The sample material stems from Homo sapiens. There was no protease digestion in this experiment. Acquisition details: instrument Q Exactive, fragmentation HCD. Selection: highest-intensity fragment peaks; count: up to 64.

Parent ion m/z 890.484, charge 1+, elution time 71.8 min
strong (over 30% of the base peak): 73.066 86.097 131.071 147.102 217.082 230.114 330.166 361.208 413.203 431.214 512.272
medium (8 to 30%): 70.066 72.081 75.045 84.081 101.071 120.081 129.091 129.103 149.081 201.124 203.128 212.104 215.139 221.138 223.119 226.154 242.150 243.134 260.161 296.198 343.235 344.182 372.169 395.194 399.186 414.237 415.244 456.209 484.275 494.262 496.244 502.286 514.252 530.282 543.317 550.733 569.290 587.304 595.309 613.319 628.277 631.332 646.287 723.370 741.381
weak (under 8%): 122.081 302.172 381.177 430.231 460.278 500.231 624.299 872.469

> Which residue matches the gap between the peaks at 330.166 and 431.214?
That is a gap of 101.048, so it matches threonine (T) (residue mass 101.048).

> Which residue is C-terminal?
Leucine or isoleucine, i.e. L/I.

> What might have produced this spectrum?
SELTVTQL
Conf.: 99%

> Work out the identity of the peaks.
72.08 → Imm-V
86.10 → Imm-L/I
101.07 → Imm-Q
201.12 → int TV
212.10 → int TQ-18
215.14 → int LT
217.08 → b2
230.11 → int TQ
242.15 → y2-18
243.13 → int EL
260.16 → y2
302.17 → a3
330.17 → b3
344.18 → int ELT
361.21 → y3
413.20 → b4-18
430.23 → int TVTQ
431.21 → b4
460.28 → y4
502.29 → a5
512.27 → b5-18
530.28 → b5
543.32 → y5-18
613.32 → b6-18
631.33 → b6
741.38 → b7-18
872.47 → precursor-18

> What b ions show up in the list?
b2, b3, b4, b5 and b6.